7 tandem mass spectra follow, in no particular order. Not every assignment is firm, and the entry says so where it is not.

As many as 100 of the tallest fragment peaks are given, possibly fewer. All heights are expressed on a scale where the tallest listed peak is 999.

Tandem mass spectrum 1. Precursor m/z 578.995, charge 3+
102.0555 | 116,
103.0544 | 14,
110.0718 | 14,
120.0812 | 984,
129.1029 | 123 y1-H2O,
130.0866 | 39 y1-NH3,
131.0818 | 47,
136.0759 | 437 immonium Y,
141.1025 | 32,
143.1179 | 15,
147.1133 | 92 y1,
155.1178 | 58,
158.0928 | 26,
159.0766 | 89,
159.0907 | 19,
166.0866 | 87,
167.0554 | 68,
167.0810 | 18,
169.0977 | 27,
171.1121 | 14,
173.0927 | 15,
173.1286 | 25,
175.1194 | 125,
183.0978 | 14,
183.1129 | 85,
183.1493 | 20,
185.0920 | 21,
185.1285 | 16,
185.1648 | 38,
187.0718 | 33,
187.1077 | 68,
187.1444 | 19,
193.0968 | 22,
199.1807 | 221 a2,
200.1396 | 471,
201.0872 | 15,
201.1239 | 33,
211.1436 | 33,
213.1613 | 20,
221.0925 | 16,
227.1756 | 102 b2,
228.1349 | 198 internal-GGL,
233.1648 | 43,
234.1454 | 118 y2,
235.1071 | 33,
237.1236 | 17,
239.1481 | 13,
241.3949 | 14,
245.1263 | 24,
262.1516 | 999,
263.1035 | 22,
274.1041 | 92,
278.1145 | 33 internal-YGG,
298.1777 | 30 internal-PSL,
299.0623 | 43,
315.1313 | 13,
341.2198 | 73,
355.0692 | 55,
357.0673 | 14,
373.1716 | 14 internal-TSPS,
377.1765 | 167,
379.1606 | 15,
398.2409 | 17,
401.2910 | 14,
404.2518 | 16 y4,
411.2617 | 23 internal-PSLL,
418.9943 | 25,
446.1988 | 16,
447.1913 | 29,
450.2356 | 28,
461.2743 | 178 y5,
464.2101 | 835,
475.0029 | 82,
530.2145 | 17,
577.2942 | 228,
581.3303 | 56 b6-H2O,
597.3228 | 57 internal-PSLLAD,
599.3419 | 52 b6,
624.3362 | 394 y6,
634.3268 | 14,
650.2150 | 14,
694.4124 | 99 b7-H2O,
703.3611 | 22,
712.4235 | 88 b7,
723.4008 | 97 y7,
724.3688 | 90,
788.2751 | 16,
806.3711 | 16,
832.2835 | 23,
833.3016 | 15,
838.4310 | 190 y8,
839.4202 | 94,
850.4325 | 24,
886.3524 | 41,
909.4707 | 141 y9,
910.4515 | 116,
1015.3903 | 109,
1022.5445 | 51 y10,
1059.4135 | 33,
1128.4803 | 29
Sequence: LLTSPSLLADVYGGLSK via the M+1 peak, confident
Protein match: Choline/ethanolamine kinase, putative (Tb05.28F8.30, Q57W59); Species: Trypanosoma brucei

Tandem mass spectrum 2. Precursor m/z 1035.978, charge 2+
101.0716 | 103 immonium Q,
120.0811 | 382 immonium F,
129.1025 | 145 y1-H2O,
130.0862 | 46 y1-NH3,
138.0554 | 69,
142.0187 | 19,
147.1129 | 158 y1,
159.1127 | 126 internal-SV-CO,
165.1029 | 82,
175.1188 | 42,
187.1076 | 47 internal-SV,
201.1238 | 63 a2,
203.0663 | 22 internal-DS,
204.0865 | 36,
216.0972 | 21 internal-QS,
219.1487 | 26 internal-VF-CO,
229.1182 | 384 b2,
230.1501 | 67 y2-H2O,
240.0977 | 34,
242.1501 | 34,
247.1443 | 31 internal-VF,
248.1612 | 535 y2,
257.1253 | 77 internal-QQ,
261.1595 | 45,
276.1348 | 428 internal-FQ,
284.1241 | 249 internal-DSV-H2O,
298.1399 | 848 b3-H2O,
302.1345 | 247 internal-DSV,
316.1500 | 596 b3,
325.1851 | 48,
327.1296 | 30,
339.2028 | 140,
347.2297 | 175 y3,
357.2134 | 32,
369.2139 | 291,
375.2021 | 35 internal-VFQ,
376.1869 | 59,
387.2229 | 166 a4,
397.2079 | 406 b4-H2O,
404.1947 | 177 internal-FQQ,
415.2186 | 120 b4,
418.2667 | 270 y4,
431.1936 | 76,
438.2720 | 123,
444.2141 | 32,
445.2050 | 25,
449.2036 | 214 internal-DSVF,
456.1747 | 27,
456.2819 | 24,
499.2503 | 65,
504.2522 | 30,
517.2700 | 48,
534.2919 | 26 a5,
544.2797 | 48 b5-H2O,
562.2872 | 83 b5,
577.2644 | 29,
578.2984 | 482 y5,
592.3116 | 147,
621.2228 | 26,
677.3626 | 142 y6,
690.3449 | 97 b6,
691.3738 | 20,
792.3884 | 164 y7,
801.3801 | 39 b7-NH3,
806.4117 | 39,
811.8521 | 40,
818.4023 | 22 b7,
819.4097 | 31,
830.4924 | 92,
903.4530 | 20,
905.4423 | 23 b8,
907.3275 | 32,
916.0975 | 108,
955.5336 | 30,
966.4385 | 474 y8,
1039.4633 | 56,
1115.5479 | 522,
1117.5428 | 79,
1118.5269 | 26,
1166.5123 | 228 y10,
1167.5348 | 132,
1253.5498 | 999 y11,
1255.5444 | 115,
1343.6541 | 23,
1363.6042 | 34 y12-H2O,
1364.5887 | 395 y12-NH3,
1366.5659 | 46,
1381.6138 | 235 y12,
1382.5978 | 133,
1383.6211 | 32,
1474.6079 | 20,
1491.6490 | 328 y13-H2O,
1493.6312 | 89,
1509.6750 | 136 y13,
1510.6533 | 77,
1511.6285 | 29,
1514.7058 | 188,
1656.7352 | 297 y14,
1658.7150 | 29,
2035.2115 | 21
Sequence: IDSVFQQSEAC(pam)DVC(cam)AVTK, leaning

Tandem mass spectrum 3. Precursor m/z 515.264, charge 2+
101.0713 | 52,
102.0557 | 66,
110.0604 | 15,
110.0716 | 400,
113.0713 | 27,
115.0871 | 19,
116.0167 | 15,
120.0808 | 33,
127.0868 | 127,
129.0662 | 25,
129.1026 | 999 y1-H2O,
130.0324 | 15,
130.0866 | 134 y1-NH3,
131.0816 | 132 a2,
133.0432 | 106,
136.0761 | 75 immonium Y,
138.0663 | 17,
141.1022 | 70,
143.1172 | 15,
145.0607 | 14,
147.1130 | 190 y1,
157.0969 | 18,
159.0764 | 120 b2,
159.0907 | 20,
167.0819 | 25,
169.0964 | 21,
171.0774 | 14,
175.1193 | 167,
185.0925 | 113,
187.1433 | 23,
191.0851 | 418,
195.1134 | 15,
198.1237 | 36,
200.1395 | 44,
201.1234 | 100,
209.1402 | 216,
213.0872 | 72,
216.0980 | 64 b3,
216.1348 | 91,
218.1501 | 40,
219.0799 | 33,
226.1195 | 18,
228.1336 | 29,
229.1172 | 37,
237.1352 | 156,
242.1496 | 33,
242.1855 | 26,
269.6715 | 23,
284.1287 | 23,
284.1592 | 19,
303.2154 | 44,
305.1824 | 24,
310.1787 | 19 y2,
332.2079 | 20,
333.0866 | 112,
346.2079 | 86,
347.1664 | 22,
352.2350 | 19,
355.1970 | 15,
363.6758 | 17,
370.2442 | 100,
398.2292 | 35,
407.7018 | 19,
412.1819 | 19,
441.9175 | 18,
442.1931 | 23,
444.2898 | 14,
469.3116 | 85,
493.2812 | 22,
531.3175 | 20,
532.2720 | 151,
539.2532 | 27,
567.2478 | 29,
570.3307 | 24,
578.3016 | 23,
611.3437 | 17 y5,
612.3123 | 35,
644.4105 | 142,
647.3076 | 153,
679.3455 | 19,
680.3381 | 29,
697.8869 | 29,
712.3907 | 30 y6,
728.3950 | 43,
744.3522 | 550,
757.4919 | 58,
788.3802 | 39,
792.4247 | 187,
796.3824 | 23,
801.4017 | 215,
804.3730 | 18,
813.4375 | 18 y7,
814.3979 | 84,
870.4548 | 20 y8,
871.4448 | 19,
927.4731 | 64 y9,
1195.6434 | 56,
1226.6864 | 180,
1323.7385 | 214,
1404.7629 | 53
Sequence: TGGTTTSLYK via the M+1 peak, fairly confident
Protein match: Uncharacterized protein (Tb03.48O8.610, Q582U4); Species: Trypanosoma brucei

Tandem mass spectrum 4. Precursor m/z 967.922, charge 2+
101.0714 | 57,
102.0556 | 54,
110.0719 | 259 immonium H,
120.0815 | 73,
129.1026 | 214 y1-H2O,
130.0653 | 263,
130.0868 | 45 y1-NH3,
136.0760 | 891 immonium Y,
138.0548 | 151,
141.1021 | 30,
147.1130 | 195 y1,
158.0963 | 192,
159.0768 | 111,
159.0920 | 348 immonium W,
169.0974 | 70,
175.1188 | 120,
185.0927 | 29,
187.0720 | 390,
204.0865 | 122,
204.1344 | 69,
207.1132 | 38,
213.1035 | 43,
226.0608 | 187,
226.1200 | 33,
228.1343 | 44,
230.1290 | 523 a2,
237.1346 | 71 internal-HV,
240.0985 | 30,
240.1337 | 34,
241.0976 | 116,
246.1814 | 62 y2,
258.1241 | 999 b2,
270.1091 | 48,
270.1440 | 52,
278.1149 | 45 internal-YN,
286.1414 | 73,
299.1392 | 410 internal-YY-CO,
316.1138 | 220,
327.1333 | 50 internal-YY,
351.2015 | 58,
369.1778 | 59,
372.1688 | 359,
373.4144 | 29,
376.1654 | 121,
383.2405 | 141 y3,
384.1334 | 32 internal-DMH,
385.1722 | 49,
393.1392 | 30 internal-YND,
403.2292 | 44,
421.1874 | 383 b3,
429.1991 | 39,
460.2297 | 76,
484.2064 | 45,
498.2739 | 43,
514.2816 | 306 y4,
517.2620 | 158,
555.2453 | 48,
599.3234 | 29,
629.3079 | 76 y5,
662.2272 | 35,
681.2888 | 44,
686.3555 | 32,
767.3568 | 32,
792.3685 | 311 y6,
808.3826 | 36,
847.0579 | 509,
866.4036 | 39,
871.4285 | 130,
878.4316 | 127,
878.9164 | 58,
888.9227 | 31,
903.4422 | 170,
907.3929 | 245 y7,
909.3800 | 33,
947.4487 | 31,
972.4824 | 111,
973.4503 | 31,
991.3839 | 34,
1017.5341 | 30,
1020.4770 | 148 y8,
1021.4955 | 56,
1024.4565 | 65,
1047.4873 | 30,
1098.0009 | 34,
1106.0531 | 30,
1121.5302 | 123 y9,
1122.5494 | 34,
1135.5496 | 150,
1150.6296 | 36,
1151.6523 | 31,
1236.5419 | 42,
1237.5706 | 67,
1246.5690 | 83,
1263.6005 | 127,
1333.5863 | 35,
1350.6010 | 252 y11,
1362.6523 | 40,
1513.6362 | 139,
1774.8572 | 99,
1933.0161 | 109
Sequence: WAYYNDTLDYDMHVK via the M+1 peak, confident

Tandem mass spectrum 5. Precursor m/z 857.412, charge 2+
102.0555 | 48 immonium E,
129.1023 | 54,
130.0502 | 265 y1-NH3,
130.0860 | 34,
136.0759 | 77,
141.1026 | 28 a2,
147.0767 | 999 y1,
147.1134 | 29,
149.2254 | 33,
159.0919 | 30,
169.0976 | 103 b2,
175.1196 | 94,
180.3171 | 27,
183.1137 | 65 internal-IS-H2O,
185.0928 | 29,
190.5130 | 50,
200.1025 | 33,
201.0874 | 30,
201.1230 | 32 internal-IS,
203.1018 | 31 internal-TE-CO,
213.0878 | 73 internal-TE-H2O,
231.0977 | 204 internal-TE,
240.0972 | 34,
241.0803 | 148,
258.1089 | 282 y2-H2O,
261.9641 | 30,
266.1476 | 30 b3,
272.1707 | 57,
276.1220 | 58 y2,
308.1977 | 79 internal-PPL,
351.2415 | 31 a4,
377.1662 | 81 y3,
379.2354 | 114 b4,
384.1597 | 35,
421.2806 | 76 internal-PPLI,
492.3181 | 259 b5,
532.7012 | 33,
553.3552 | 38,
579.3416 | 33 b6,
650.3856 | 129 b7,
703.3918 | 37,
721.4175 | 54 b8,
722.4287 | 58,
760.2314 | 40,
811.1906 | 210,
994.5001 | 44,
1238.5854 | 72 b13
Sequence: APPLISAAN(deam)GDTEVTEQ, fairly confident
Protein match: Nucleoside diphosphate kinase (Tb11.02.1260, Q386D5); Species: Trypanosoma brucei

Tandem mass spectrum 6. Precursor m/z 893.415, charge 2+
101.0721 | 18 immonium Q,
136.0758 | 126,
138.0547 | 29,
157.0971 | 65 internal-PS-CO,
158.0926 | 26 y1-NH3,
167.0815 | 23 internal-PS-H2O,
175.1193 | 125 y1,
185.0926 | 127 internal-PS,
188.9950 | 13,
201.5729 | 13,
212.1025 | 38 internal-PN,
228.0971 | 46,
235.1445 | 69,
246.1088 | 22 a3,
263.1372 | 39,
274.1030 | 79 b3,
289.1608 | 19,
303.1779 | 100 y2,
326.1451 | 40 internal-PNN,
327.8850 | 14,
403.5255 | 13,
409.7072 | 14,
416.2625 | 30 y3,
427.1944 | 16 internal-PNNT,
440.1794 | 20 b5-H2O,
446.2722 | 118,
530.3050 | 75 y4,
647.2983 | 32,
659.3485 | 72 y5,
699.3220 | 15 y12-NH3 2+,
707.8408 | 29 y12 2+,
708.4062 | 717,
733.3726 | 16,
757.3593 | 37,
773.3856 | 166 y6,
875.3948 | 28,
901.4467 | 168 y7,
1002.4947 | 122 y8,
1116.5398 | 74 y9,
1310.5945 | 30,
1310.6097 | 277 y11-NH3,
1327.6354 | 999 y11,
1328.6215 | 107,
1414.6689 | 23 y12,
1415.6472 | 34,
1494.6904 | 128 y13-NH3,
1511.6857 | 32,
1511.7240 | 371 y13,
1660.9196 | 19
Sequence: DGTPSPNNTQNENLQR via the M+1 peak, confident
Protein match: Kinesin, putative (Tb06.26G9.930, Q587A5); Species: Trypanosoma brucei

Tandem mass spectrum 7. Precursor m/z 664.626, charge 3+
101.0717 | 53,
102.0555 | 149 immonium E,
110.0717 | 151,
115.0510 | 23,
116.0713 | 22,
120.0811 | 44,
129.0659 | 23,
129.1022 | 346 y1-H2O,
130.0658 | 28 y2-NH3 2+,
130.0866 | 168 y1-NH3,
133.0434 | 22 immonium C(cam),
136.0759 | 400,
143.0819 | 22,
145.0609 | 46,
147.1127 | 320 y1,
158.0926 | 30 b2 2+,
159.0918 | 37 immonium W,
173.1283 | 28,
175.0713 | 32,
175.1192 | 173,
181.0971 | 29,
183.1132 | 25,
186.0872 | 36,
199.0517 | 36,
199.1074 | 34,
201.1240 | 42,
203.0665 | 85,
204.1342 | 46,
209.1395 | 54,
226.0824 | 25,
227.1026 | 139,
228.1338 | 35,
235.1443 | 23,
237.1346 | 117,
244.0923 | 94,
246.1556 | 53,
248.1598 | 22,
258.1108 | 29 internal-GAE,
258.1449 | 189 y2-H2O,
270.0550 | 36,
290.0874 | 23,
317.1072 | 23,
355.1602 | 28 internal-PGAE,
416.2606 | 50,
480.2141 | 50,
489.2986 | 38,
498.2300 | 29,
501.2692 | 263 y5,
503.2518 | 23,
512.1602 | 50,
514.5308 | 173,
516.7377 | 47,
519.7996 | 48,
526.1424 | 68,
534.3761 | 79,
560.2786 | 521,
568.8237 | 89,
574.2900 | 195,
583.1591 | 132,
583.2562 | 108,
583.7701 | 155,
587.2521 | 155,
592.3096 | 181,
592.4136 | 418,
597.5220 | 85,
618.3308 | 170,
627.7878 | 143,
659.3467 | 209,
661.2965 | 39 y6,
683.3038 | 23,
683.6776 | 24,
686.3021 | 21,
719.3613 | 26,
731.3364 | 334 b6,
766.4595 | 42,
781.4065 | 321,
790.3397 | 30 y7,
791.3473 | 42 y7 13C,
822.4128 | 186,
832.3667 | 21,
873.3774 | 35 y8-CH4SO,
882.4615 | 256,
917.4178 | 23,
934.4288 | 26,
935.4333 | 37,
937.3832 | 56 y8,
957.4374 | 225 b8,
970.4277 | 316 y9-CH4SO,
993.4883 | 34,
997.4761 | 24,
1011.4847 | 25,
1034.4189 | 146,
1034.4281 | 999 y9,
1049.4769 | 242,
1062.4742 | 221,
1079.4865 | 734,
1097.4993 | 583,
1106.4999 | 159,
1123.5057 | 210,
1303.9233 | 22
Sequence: KWEGTEPEPM(ox)EC(cam)PGAEK via the M+1 peak, fairly confident
Protein match: RING-type domain-containing protein (Tb11.02.2470, Q385T2); Species: Trypanosoma brucei

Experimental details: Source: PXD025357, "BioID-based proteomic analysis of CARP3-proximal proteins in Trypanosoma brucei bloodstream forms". The sample was taken from Trypanosoma brucei. The study asks which proteins lie close to the flagellar tip protein CARP3, which is needed for social motility and tsetse fly salivary gland colonization in Trypanosoma brucei. Proteolysis: trypsin. Mass spectrometer used: Q Exactive. Where isotope peaks gave a fragment's charge, it was converted to its singly charged m/z.